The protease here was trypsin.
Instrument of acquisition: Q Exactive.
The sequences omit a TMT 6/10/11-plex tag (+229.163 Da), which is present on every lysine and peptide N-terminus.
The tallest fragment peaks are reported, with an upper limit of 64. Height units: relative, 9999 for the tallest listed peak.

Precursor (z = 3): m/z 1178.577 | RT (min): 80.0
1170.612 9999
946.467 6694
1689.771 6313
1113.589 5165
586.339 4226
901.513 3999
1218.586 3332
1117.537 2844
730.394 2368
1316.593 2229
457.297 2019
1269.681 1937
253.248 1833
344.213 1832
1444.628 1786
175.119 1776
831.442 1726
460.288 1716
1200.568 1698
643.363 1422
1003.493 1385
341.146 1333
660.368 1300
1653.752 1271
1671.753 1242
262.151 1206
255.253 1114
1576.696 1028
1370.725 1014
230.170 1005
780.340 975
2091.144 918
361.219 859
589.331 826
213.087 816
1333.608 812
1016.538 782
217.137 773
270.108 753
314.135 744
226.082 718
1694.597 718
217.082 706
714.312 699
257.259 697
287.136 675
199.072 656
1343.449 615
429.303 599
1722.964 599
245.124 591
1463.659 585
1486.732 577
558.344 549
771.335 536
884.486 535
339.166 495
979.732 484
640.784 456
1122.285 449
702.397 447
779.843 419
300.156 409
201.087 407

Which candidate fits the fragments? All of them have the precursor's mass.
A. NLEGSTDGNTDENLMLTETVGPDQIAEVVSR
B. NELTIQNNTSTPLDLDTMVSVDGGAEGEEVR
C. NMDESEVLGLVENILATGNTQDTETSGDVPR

The answer is A. Ion matches (b and y): 25 for A, 3 for B and 2 for C.

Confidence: 0.99
Peaks accounted for: 175.119 = y1, 199.072 = internal-TD-H2O, 201.087 = internal-AE, 213.087 = internal-PD, 217.082 = internal-TD, 230.170 = whole tag, 245.124 = y2-NH3, 262.151 = y2, 270.108 = internal-GPD, 300.156 = internal-LEG, 341.146 = internal-PDQ, 344.213 = b1, 361.219 = y3, 429.303 = a2, 457.297 = b2, 460.288 = y4, 558.344 = a3, 586.339 = b3, 589.331 = y5, 643.363 = b4, 660.368 = y6, 702.397 = a5, 730.394 = b5, 831.442 = b6, 884.486 = y8-NH3, 901.513 = y8, 946.467 = b7, 1003.493 = b8, 1016.538 = y9, 1113.589 = y10, 1117.537 = b9, 1170.612 = y11, 1200.568 = b10-H2O, 1218.586 = b10, 1269.681 = y12, 1316.593 = b11-NH3, 1333.608 = b11, 1370.725 = y13, 1444.628 = b12-H2O, 1576.696 = b13, 1671.753 = b14-H2O, 1689.771 = b14